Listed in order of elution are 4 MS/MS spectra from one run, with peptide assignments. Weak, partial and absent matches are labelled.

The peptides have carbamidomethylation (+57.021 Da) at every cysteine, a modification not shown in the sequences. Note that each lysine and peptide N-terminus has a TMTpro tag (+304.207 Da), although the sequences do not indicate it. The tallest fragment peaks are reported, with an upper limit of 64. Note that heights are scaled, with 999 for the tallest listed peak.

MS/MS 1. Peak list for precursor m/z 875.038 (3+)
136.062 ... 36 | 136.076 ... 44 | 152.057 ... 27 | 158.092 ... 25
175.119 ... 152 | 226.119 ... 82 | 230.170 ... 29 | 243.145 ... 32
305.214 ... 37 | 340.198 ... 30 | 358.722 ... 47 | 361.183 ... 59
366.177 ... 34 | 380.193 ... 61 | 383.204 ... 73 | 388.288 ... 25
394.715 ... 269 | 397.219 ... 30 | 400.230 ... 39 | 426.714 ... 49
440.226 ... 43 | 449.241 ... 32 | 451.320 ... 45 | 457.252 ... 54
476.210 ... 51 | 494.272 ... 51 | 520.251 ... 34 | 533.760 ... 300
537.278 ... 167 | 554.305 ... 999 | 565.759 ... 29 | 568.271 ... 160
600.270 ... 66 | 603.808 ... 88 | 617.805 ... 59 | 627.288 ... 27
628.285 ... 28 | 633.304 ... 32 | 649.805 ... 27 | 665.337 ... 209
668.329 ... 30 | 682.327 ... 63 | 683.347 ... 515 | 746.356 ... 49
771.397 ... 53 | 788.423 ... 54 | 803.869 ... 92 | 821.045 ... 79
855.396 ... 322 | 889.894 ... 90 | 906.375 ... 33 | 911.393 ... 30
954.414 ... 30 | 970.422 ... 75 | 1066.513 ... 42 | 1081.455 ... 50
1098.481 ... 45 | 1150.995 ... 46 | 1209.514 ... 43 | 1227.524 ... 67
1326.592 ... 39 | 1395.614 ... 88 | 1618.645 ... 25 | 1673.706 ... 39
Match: M[+15.9949]REDYDS[+79.9663]VEQDGDEPGPQR
How sure: 99%
Other contenders: -
Monoisotopic mass: 2622.0866 Da | Protein's organism: Mus musculus | Observed mass: 2622.092 Da
Fragment annotation:
136.062 ... 36 unassigned | 136.076 ... 44 immonium Y | 152.057 ... 27 unassigned | 158.092 ... 25 y1-NH3
175.119 ... 152 y1 | 226.119 ... 82 int PQ | 230.170 ... 29 unassigned | 243.145 ... 32 unassigned
305.214 ... 37 whole tag | 340.198 ... 30 unassigned | 358.722 ... 47 unassigned | 361.183 ... 59 unassigned
366.177 ... 34 unassigned | 380.193 ... 61 int PGPQ | 383.204 ... 73 y3-NH3 | 388.288 ... 25 unassigned
394.715 ... 269 unassigned | 397.219 ... 30 unassigned | 400.230 ... 39 y3 | 426.714 ... 49 b4++
440.226 ... 43 y4-NH3 | 449.241 ... 32 unassigned | 451.320 ... 45 unassigned | 457.252 ... 54 y4
476.210 ... 51 unassigned | 494.272 ... 51 unassigned | 520.251 ... 34 unassigned | 533.760 ... 300 unassigned
537.278 ... 167 y5-NH3 | 554.305 ... 999 y5 | 565.759 ... 29 b6++ | 568.271 ... 160 unassigned
600.270 ... 66 b7-H3PO4++ | 603.808 ... 88 unassigned | 617.805 ... 59 unassigned | 627.288 ... 27 unassigned
628.285 ... 28 unassigned | 633.304 ... 32 unassigned | 649.805 ... 27 b8-H3PO4++ | 665.337 ... 209 y6-H2O
668.329 ... 30 unassigned | 682.327 ... 63 unassigned | 683.347 ... 515 y6 | 746.356 ... 49 unassigned
771.397 ... 53 unassigned | 788.423 ... 54 b4-CH4SO | 803.869 ... 92 unassigned | 821.045 ... 79 unassigned
855.396 ... 322 y8 | 889.894 ... 90 unassigned | 906.375 ... 33 unassigned | 911.393 ... 30 unassigned
954.414 ... 30 unassigned | 970.422 ... 75 y9 | 1066.513 ... 42 b6-CH4SO | 1081.455 ... 50 y10-NH3
1098.481 ... 45 y10 | 1150.995 ... 46 unassigned | 1209.514 ... 43 y11-H2O | 1227.524 ... 67 y11
1326.592 ... 39 y12 | 1395.614 ... 88 y13-H3PO4 | 1618.645 ... 25 unassigned | 1673.706 ... 39 y15-H3PO4

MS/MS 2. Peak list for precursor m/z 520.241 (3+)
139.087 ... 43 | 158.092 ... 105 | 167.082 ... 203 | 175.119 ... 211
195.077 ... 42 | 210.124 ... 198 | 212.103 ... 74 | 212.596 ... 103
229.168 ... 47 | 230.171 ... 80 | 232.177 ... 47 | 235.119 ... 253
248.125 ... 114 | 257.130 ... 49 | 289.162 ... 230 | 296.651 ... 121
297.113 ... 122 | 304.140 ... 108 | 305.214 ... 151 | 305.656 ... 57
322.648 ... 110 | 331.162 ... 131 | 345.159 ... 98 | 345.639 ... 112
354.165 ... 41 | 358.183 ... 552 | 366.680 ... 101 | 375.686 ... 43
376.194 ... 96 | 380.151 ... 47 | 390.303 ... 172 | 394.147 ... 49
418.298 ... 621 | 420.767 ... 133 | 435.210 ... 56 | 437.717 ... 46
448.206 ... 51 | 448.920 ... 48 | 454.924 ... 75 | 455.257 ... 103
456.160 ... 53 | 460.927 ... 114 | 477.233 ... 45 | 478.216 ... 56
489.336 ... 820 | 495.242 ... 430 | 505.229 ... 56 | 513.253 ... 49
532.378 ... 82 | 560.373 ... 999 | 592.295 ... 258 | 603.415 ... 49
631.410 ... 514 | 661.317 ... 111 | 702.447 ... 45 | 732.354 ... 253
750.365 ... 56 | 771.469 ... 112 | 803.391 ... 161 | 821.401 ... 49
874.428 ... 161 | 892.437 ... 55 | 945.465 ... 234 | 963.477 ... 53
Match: SRSHS[+79.9663]PM[+15.9949]SNR
How sure: 75%
Other contenders: SRSHSPM[+15.9949]S[+79.9663]NR (10%)
Protein's organism: Mus musculus | Observed mass: 1557.701 Da
Fragment annotation for the first candidate:
139.087 ... 43 unassigned | 158.092 ... 105 y1-NH3 | 167.082 ... 203 unassigned | 175.119 ... 211 y1
195.077 ... 42 unassigned | 210.124 ... 198 unassigned | 212.103 ... 74 unassigned | 212.596 ... 103 unassigned
229.168 ... 47 unassigned | 230.171 ... 80 unassigned | 232.177 ... 47 unassigned | 235.119 ... 253 unassigned
248.125 ... 114 unassigned | 257.130 ... 49 unassigned | 289.162 ... 230 y2 | 296.651 ... 121 unassigned
297.113 ... 122 unassigned | 304.140 ... 108 unassigned | 305.214 ... 151 whole tag | 305.656 ... 57 unassigned
322.648 ... 110 unassigned | 331.162 ... 131 unassigned | 345.159 ... 98 y6-H3PO4++ | 345.639 ... 112 unassigned
354.165 ... 41 unassigned | 358.183 ... 552 y3-H2O | 366.680 ... 101 unassigned | 375.686 ... 43 unassigned
376.194 ... 96 y3 | 380.151 ... 47 unassigned | 390.303 ... 172 unassigned | 394.147 ... 49 y6++
418.298 ... 621 unassigned | 420.767 ... 133 unassigned | 435.210 ... 56 unassigned | 437.717 ... 46 unassigned
448.206 ... 51 unassigned | 448.920 ... 48 unassigned | 454.924 ... 75 unassigned | 455.257 ... 103 unassigned
456.160 ... 53 unassigned | 460.927 ... 114 unassigned | 477.233 ... 45 unassigned | 478.216 ... 56 unassigned
489.336 ... 820 unassigned | 495.242 ... 430 unassigned | 505.229 ... 56 y4-H2O | 513.253 ... 49 unassigned
532.378 ... 82 unassigned | 560.373 ... 999 unassigned | 592.295 ... 258 unassigned | 603.415 ... 49 unassigned
631.410 ... 514 unassigned | 661.317 ... 111 unassigned | 702.447 ... 45 unassigned | 732.354 ... 253 unassigned
750.365 ... 56 unassigned | 771.469 ... 112 unassigned | 803.391 ... 161 unassigned | 821.401 ... 49 unassigned
874.428 ... 161 unassigned | 892.437 ... 55 unassigned | 945.465 ... 234 unassigned | 963.477 ... 53 unassigned

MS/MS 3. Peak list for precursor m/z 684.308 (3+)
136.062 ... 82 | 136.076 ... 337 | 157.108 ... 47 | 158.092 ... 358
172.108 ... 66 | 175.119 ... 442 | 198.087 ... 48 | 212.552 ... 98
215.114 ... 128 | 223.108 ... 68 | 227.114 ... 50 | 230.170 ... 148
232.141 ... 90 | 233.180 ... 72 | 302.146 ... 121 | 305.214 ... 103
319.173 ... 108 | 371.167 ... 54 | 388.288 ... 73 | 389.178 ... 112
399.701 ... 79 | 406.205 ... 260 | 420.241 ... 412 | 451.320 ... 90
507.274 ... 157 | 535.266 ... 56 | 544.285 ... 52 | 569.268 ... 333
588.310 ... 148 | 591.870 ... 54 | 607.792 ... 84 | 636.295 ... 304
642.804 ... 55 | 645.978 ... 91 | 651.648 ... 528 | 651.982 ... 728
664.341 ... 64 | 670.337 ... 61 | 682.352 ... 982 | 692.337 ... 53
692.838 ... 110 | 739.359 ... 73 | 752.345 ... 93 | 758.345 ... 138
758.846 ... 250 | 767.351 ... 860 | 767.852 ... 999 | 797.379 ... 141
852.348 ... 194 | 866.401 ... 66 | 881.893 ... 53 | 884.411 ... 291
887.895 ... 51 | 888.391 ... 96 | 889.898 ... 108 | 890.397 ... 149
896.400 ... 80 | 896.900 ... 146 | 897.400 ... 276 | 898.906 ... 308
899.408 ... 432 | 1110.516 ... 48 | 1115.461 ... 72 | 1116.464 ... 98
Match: DSYS[+79.9663]SSRSDLYSSGR
How sure: 90%
Other contenders: DSYSS[+79.9663]SRSDLYSSGR (5%)
Monoisotopic mass: 2049.8965 Da | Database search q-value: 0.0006 | Observed mass: 2049.902 Da
Fragment annotation for the first candidate:
136.062 ... 82 unassigned | 136.076 ... 337 immonium Y | 157.108 ... 47 y1-H2O | 158.092 ... 358 y1-NH3
172.108 ... 66 unassigned | 175.119 ... 442 y1 | 198.087 ... 48 unassigned | 212.552 ... 98 unassigned
215.114 ... 128 y2-NH3 | 223.108 ... 68 unassigned | 227.114 ... 50 unassigned | 230.170 ... 148 unassigned
232.141 ... 90 y2 | 233.180 ... 72 unassigned | 302.146 ... 121 y3-NH3 | 305.214 ... 103 whole tag
319.173 ... 108 y3 | 371.167 ... 54 unassigned | 388.288 ... 73 unassigned | 389.178 ... 112 y4-NH3
399.701 ... 79 unassigned | 406.205 ... 260 y4 | 420.241 ... 412 b1 | 451.320 ... 90 unassigned
507.274 ... 157 b2 | 535.266 ... 56 b7-H3PO4++ | 544.285 ... 52 unassigned | 569.268 ... 333 y5
588.310 ... 148 unassigned | 591.870 ... 54 unassigned | 607.792 ... 84 y11++ | 636.295 ... 304 b9-H3PO4++
642.804 ... 55 unassigned | 645.978 ... 91 unassigned | 651.648 ... 528 precursor-H3PO4+++ | 651.982 ... 728 precursor-H3PO4+++ isotope
664.341 ... 64 y6-H2O | 670.337 ... 61 b3 | 682.352 ... 982 y6 | 692.337 ... 53 unassigned
692.838 ... 110 b10-H3PO4++ | 739.359 ... 73 b4-H3PO4 | 752.345 ... 93 unassigned | 758.345 ... 138 unassigned
758.846 ... 250 unassigned | 767.351 ... 860 y14-H3PO4++ | 767.852 ... 999 y14-H3PO4++ isotope | 797.379 ... 141 y7
852.348 ... 194 unassigned | 866.401 ... 66 y8-H2O | 881.893 ... 53 unassigned | 884.411 ... 291 y8
887.895 ... 51 unassigned | 888.391 ... 96 unassigned | 889.898 ... 108 unassigned | 890.397 ... 149 unassigned
896.400 ... 80 unassigned | 896.900 ... 146 unassigned | 897.400 ... 276 unassigned | 898.906 ... 308 unassigned
899.408 ... 432 unassigned | 1110.516 ... 48 y10-NH3 | 1115.461 ... 72 unassigned | 1116.464 ... 98 unassigned

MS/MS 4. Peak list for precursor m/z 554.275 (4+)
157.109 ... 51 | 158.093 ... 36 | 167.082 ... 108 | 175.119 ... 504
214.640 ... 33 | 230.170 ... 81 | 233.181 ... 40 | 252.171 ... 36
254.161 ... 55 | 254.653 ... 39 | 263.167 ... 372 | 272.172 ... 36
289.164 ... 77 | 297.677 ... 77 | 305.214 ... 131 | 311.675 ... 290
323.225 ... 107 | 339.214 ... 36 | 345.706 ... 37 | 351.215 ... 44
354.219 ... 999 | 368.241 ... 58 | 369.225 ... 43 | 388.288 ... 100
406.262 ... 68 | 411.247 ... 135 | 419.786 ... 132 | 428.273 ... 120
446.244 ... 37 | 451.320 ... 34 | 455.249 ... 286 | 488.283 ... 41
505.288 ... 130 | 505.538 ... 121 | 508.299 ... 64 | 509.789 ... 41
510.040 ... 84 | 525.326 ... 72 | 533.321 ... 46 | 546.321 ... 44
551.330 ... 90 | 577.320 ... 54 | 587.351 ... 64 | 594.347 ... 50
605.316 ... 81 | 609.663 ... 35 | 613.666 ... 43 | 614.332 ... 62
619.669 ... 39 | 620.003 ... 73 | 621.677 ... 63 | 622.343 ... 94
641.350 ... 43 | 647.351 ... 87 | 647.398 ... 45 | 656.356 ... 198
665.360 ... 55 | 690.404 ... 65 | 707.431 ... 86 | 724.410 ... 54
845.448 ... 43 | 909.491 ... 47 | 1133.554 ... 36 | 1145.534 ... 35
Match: TKS[+79.9663]SDSDLS[+79.9663]PPRR
How sure: 50%
Other contenders: TKSS[+79.9663]DSDLS[+79.9663]PPRR (45%)
Protein's organism: Mus musculus | Observed mass: 2213.071 Da
Fragment annotation for the first candidate:
157.109 ... 51 y1-H2O | 158.093 ... 36 y1-NH3 | 167.082 ... 108 unassigned | 175.119 ... 504 y1
214.640 ... 33 y3++ | 230.170 ... 81 unassigned | 233.181 ... 40 unassigned | 252.171 ... 36 unassigned
254.161 ... 55 int PR | 254.653 ... 39 y4-NH3++ | 263.167 ... 372 y4++ | 272.172 ... 36 unassigned
289.164 ... 77 unassigned | 297.677 ... 77 y5-H3PO4++ | 305.214 ... 131 whole tag | 311.675 ... 290 unassigned
323.225 ... 107 unassigned | 339.214 ... 36 unassigned | 345.706 ... 37 unassigned | 351.215 ... 44 int PPR
354.219 ... 999 y6-H3PO4++ | 368.241 ... 58 unassigned | 369.225 ... 43 unassigned | 388.288 ... 100 unassigned
406.262 ... 68 b1 | 411.247 ... 135 y3-NH3 | 419.786 ... 132 b2++ | 428.273 ... 120 y3
446.244 ... 37 unassigned | 451.320 ... 34 unassigned | 455.249 ... 286 y8-H3PO4++ | 488.283 ... 41 unassigned
505.288 ... 130 unassigned | 505.538 ... 121 unassigned | 508.299 ... 64 y4-NH3 | 509.789 ... 41 unassigned
510.040 ... 84 unassigned | 525.326 ... 72 y4 | 533.321 ... 46 unassigned | 546.321 ... 44 unassigned
551.330 ... 90 unassigned | 577.320 ... 54 unassigned | 587.351 ... 64 unassigned | 594.347 ... 50 y5-H3PO4
605.316 ... 81 unassigned | 609.663 ... 35 unassigned | 613.666 ... 43 unassigned | 614.332 ... 62 unassigned
619.669 ... 39 unassigned | 620.003 ... 73 unassigned | 621.677 ... 63 unassigned | 622.343 ... 94 unassigned
641.350 ... 43 unassigned | 647.351 ... 87 unassigned | 647.398 ... 45 unassigned | 656.356 ... 198 b7-H3PO4++
665.360 ... 55 unassigned | 690.404 ... 65 unassigned | 707.431 ... 86 y6-H3PO4 | 724.410 ... 54 unassigned
845.448 ... 43 unassigned | 909.491 ... 47 y8-H3PO4 | 1133.554 ... 36 unassigned | 1145.534 ... 35 unassigned

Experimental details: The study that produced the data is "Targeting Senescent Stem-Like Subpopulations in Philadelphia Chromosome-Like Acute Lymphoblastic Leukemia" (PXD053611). Source species: Mus musculus. Sample conditions: run type: fraction series; material: leukemia cells from xenograft; health: CRLF2-rearranged Ph-like B-cell acute lymphoblastic leukemia; treatment: ruxolitinib in vivo; extract: TiO2 phosphopeptide enrichment; mixed channels: ruxolitinib 0, 3, 7, 28, 56 days in two xenograft models; fraction: 6. Protease used: trypsin. Which instrument and fragmentation? Q Exactive HF and HCD.